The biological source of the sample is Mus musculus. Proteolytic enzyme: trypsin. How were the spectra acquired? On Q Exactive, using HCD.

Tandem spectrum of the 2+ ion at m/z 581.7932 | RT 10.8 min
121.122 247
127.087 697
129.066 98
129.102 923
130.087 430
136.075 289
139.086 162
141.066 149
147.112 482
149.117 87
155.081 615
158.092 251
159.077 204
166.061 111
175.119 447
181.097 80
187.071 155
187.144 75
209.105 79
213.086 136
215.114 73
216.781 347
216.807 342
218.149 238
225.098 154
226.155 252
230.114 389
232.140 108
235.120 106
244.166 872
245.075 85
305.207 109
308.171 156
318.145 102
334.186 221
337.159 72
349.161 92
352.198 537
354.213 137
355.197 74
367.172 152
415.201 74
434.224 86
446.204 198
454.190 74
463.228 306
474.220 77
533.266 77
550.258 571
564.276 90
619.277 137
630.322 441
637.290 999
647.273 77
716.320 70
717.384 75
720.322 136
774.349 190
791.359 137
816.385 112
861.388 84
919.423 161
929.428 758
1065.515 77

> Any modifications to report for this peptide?
No, nothing to report.

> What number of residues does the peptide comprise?
10 amino acid residues.

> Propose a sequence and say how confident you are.
PGYQHHAQPK
Probability: 0.99
Other possibilities: -

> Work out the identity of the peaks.
127.087 → a2
129.102 → y1-H2O
130.087 → y1-NH3
136.075 → immonium Y
147.112 → y1
155.081 → b2
226.155 → y2-H2O
244.166 → y2
318.145 → b3
337.159 → int HAQ
354.213 → y3-H2O
355.197 → y3-NH3
446.204 → b4
474.220 → int QHHA
533.266 → y9^2+
717.384 → y6
720.322 → b6
791.359 → b7
919.423 → b8
1065.515 → y9

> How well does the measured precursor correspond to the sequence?
+3.4 ppm, based on a calculated m/z of 581.7912.

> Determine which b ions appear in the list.
b2, b3, b4, b6, b7 and b8.

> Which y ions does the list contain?
y1, y2, y6 and y9.